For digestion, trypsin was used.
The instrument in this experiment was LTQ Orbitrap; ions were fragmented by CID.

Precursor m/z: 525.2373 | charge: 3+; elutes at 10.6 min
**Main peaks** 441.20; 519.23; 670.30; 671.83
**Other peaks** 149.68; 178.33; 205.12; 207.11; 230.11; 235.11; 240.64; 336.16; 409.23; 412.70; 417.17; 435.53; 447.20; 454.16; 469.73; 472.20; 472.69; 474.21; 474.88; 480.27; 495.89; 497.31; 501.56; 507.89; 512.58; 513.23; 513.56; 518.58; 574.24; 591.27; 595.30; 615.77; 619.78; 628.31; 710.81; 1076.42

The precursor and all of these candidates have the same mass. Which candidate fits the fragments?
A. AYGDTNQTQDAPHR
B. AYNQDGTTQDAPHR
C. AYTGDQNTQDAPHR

C: AYTGDQNTQDAPHR. b and y ions matched: 8 for A, 8 for B and 12 for C.

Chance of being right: 99%
Fragment annotation: [(205.12, "y3++"), (207.11, "a2"), (230.11, "int. TQ"), (235.11, "b2"), (240.64, "y4++"), (336.16, "b3"), (409.23, "y3"), (412.70, "y7++"), (447.20, "y12+++"), (469.73, "y8++"), (480.27, "y4"), (501.56, "y13+++"), (519.23, "parent-H2O+++"), (591.27, "y10++"), (595.30, "y5"), (619.78, "y11++"), (670.30, "y12++"), (1076.42, "b10-H2O")]